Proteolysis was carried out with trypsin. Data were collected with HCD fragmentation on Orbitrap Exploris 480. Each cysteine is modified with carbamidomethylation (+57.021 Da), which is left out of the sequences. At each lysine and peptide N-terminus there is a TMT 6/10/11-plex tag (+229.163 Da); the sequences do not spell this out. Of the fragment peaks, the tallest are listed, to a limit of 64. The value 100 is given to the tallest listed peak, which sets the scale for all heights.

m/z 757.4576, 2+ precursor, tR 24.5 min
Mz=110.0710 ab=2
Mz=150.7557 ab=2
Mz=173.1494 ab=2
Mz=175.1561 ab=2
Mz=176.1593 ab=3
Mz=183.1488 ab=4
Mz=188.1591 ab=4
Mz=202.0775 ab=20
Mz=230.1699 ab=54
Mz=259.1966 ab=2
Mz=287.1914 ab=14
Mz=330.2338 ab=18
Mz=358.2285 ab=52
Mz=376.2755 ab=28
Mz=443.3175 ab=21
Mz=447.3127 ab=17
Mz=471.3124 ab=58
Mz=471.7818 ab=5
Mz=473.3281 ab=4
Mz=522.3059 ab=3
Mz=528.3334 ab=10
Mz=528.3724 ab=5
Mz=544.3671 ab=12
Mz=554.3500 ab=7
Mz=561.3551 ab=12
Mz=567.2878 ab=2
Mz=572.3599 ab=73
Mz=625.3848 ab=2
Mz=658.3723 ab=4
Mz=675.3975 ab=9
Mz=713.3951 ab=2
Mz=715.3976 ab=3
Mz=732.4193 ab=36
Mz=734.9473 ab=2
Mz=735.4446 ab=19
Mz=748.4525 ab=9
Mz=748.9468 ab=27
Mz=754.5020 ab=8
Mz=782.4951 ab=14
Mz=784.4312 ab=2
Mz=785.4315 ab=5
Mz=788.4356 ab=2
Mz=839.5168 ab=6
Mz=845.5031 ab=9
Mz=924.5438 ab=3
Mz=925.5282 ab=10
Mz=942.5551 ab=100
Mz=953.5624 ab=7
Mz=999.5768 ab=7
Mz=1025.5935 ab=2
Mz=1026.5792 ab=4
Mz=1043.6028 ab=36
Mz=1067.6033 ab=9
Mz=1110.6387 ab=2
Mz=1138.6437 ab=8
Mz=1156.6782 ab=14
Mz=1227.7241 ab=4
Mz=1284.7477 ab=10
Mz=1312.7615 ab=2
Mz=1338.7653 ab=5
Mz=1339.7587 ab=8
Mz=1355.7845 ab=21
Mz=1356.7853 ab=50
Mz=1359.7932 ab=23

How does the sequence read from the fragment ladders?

The neutral mass is 1512.901 Da for the 2+ precursor at m/z 757.4576.

y ions, from the C-terminus, starting at water plus a proton (19.018):
y1 376.2755: +357.2577 = K(+229.16)
y2 447.3127: +71.0372 = A
y3 561.3551: +114.0424 = N
y4 675.3975: +114.0424 = N
y5 732.4193: +57.0218 = G
y6 845.5031: +113.0838 = L/I
y7 942.5551: +97.0520 = P
y8 1043.6028: +101.0477 = T
y9 1156.6782: +113.0754 = L/I
y10 1227.7241: +71.0459 = A
Last y ion to MH+: 286.18 = G with the terminal +229.16

The b series goes from the N-terminus, and its starting value is a proton (1.007):
b1 287.1914: +286.1841 = G with the terminal +229.16
b2 358.2285: +71.0371 = A
b3 471.3124: +113.0839 = L/I
b4 572.3599: +101.0475 = T
b6 782.4951: +210.1352 = a gap (could be L/I + P, in either order)
b7 839.5168: +57.0217 = G
b8 953.5624: +114.0456 = N
b9 1067.6033: +114.0409 = N
b10 1138.6437: +71.0404 = A
Step from the last b ion to MH+ less water: 357.25 = K(+229.16)

The match is GAITPIGNNAK (calculated mass 1512.903 Da). Note that the steps do not separate L from I.

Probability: 99%
Peak labels:
376.28 → y1
447.31 → y2
561.36 → y3
675.40 → y4
732.42 → y5
845.50 → y6
942.56 → y7
471.78 → y7++
1043.60 → y8
522.31 → y8++
1156.68 → y9
1227.72 → y10
287.19 → b1
358.23 → b2
471.31 → b3
572.36 → b4
782.50 → b6
839.52 → b7
953.56 → b8
1067.60 → b9
1138.64 → b10
658.37 → y4-NH3
715.40 → y5-NH3
925.53 → y7-NH3
1025.59 → y8-H2O
1026.58 → y8-NH3
554.35 → b4-H2O
259.20 → a1
330.23 → a2
443.32 → a3
544.37 → a4
754.50 → a6
1110.64 → a10
748.45 → precursor-H2O++
748.95 → precursor-NH3++
567.29 → PIGNNA internal
230.17 → tag ion